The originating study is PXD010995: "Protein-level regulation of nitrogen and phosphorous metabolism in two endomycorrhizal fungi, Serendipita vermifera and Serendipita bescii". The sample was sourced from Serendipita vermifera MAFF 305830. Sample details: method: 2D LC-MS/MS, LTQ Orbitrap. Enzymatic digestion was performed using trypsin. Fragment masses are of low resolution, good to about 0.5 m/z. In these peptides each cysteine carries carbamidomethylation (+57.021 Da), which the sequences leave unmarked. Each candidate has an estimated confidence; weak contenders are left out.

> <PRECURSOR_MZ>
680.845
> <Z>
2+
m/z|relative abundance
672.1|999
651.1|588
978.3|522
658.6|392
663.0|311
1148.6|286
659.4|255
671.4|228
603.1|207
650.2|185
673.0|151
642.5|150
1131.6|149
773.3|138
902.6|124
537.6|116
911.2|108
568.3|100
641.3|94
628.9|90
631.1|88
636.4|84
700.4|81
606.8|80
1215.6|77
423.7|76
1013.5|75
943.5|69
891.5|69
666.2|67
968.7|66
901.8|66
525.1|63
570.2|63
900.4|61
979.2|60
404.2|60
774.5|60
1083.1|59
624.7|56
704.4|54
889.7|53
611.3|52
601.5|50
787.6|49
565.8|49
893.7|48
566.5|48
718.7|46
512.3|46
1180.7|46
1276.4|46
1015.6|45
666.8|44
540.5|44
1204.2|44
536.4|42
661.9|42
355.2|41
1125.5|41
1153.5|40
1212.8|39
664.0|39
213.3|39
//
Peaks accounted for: 213.3 [b(2)] | 355.2 [a(4)] | 404.2 [y(3)] | 672.1 [p-H2O++] | 700.4 [b(7)] | 891.5 [y(8)] | 978.3 [y(9)] | 979.2 [y(9) iso1] | 1125.5 [b(11)-H2O] | 1131.6 [y(11)-NH3] | 1148.6 [y(11)]
Match: IVGLSDDDAAWAK [0.99]
Formula: C60H93N15O21 | Explained intensity: 31% | From protein: Putative peroxiredoxin (M408DRAFT_331519, A0A0C3AZZ3) | Species: Serendipita vermifera | Order taken from the database: I1-V2, G3-L4, D8-A10, W11-K13